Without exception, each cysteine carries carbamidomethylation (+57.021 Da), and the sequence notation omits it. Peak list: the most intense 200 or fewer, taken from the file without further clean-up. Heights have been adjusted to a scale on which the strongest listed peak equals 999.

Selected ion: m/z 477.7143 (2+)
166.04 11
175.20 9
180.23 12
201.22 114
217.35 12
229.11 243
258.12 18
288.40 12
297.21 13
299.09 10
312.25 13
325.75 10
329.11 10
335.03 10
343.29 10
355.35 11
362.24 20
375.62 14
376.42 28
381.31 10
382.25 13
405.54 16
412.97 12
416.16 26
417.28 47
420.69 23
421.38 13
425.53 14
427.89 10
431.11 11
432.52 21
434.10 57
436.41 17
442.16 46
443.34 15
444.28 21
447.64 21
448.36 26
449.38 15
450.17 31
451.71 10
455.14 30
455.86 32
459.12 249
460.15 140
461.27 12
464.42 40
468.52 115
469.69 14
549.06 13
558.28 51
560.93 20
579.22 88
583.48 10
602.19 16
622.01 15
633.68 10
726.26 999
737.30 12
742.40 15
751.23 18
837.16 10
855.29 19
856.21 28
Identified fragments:
| m/z | ion |
|---|---|
| 579.22 | y5 |
| 726.26 | y6 |
| 229.11 | b2 |
| 201.22 | a2 |
| 468.52 | precursor-H2O 2+ |
Call: VEFDMEGK, 99%
Modified residues: none
Monoisotopic mass: 953.4164 Da
Error: -2.5 ppm
Precursor neutral mass: 953.414 Da
Order taken from the database: V1-E2, D4-K8

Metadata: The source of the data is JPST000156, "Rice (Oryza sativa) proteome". The sample was prepared from Oryza sativa. Sample conditions: material: undifferentiated cultured cells; extract: tryptic digest; fraction: IEF fraction 1. The protein sample was treated with trypsin for digestion. These spectra were measured on LTQ Orbitrap. MS2 resolution: low (0.5 m/z tolerance).